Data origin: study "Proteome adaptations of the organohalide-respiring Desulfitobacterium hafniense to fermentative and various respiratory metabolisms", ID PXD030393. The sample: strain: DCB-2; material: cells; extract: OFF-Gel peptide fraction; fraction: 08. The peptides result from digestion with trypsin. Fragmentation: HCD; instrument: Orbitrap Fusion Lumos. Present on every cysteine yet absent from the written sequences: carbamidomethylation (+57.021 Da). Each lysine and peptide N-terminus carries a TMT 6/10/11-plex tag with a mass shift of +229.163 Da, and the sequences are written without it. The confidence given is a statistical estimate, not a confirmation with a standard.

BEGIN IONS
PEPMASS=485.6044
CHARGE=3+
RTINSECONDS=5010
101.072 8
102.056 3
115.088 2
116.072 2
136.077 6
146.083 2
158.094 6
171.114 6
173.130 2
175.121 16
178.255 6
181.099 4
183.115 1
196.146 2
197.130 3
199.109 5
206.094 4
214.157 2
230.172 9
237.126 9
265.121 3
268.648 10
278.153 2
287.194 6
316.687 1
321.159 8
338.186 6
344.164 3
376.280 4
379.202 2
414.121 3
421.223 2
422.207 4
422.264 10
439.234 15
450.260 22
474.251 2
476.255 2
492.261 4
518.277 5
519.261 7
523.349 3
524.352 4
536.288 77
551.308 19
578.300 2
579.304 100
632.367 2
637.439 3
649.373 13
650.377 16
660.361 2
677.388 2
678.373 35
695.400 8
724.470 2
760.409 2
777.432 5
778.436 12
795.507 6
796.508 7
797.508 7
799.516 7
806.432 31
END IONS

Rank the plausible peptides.
GYEVQIPTYR
Estimated confidence: 99%
Close rivals: none close

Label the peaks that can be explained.
175.121 y1
338.186 y2
439.234 y3
536.288 y4
268.648 y4^2
649.373 y5
777.432 y6
287.194 b1
450.260 b2
579.304 b3
678.373 b4
806.432 b5
158.094 y1-NH3
321.159 y2-NH3
421.223 y3-H2O
422.207 y3-NH3
518.277 y4-H2O
519.261 y4-NH3
760.409 y6-NH3
660.361 b4-H2O
422.264 a2
551.308 a3
650.377 a4
778.436 a5
171.114 internal PT-CO
181.099 internal PT-H2O
199.109 internal PT
237.126 internal TY-CO
265.121 internal TY
101.072 imm Q
102.056 imm E
136.077 imm Y
230.172 cleaved tag

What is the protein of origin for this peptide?
Phenylalanine--tRNA ligase beta subunit (pheT, B8G0L9), residues 449 to 458.

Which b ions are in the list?
b1, b2, b3, b4 and b5.

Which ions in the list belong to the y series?
y1, y2, y3, y4, y5 and y6.